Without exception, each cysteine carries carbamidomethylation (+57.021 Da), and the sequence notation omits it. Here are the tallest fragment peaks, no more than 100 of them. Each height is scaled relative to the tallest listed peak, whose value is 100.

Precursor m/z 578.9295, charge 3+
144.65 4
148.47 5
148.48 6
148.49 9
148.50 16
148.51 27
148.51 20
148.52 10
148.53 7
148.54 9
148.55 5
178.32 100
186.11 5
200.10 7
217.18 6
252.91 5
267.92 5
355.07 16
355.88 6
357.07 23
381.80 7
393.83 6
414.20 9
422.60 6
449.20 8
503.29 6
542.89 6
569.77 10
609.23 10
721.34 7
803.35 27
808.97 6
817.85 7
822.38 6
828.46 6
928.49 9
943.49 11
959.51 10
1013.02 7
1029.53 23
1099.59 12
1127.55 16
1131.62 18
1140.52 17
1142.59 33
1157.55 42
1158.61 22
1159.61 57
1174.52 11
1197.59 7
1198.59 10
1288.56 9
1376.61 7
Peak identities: 1127.55 -> z10, 449.20 -> c3 +FM[Oxidation]H, 609.23 -> c4 +C, 1174.52 -> c9, 1288.56 -> c10 +N, 803.35 -> c13++ +SET
Proposed sequence: FM[Oxidation]HCLPAFHNSETK
Match confidence: probable
Precursor error: +0.7 ppm
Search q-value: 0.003
Neutral mass: 1733.767 Da
Order taken from the database: F1-H3, L5-H9, S11-T13

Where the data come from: Conditions of this sample: organism: Homo sapiens; method: Orbitrap Fusion Lumos, trypsin digest, EThcD. Enzyme: trypsin. Dissociation method: EThcD.